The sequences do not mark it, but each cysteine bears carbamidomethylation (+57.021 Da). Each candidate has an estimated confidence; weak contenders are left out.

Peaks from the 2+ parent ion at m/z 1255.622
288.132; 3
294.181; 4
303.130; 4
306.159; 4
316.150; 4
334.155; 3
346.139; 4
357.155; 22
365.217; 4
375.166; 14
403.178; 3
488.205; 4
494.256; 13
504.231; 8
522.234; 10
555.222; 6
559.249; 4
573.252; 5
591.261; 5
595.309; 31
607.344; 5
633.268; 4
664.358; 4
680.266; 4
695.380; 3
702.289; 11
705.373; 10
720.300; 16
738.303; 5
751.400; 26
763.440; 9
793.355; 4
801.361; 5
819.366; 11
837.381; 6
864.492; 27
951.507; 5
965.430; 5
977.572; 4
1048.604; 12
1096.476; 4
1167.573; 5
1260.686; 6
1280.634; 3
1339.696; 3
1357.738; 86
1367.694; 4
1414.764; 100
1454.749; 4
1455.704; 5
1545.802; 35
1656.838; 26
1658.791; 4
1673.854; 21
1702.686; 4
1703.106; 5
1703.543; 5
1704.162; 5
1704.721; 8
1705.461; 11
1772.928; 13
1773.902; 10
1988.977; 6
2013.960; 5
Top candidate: STWFSEVQMGPPDAILGVTEAFK
Match confidence: almost certain
Molecular formula: C115H172N26O35S | Theoretical neutral mass: 2509.2199 Da | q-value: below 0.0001 | Order not shown by the fragments: S1-W3, S5-E6, P12-D13, G17-V18, F22-K23
Annotation:
mz,ion
288.132,internal TW
294.181,y2
306.159,internal WF-CO
316.150,internal SEV
334.155,internal WF
357.155,b3-H2O
365.217,y3
375.166,b3
494.256,y4
504.231,b4-H2O
522.234,b4
591.261,b5-H2O
595.309,y5
607.344,internal PPDAIL
720.300,b6-H2O
738.303,b6
751.400,y7
819.366,b7-H2O
837.381,b7
864.492,y8
965.430,b8
977.572,y9
1048.604,y10
1096.476,b9
1260.686,y12
1357.738,y13
1414.764,y14
1545.802,y15
1656.838,y16-NH3
1673.854,y16
1772.928,y17
1988.977,y19

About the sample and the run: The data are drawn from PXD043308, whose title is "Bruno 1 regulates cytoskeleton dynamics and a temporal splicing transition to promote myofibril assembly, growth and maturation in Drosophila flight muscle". Organism(s): Drosophila melanogaster. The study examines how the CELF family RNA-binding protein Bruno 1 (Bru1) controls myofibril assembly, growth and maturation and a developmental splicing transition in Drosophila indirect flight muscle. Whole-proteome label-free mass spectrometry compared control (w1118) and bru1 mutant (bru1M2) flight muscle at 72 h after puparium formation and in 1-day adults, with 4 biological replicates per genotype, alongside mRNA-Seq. Recorded for this sample: material: flight muscle. Proteolysis was carried out with trypsin. The measurements used Q Exactive HF as the mass spectrometer and HCD for fragmentation.